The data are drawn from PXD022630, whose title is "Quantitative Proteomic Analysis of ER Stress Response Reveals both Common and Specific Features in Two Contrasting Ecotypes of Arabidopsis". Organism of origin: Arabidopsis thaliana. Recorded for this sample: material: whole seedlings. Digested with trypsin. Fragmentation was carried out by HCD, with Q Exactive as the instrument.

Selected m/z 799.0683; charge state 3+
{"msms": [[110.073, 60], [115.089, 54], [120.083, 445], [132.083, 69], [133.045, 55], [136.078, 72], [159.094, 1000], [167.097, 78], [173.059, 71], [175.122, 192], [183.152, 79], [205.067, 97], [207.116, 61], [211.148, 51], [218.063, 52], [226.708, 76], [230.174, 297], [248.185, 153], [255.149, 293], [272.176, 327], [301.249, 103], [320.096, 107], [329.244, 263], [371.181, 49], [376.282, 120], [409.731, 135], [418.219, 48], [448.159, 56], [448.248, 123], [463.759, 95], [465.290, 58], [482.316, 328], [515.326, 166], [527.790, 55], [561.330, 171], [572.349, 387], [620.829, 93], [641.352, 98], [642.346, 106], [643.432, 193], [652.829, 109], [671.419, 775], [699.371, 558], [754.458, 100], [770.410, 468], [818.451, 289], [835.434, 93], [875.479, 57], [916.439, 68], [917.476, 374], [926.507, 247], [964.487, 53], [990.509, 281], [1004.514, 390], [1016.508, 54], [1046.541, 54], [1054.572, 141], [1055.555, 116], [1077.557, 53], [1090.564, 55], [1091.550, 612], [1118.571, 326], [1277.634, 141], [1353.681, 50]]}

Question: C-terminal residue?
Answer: Arginine, i.e. R.

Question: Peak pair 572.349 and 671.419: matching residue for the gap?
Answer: Spacing 99.070 -> valine (V), residue mass 99.068.

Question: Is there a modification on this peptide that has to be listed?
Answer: Yes - a TMT 6/10/11-plex tag on the N-terminus, oxidation on M5 and carbamidomethylation on C15.

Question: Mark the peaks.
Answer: 175.122 y1 +R | 272.176 y2 +P | 482.316 y4 +PL | 642.346 y5 +C(+57.02) | 699.371 y6 +G | 770.410 y7 +A | 917.476 y8 +F | 1004.514 y9 +S | 1091.550 y10 +S | 1277.634 y11 +W | 329.244 b1 +(+229.16)-V | 515.326 b2 +W | 572.349 b3 +G | 671.419 b4 +V | 818.451 b5 +M(+15.99) | 875.479 b6 +G | 990.509 b7 +D | 1118.571 b8 +Q | 255.149 y2-17 | 465.290 y4-17 | 754.458 b5-64 | 926.507 b7-64 | 1054.572 b8-64 | 301.249 a1 | 643.432 a4 | 1090.564 a8 | 173.059 GD internal | 183.152 PL-28 internal | 205.067 M(+15.99)G internal | 211.148 PL internal | 218.063 GC(+57.02) internal | 320.096 M(+15.99)GD internal | 371.181 C(+57.02)PL internal | 448.159 M(+15.99)GDQ internal | 120.083 immonium F | 133.045 immonium C(cam) | 159.094 immonium W | 230.174 tag ion

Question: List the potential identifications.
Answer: (+229.16)-VWGVM(+15.99)GDQWSSFAGC(+57.02)PLPR (99%)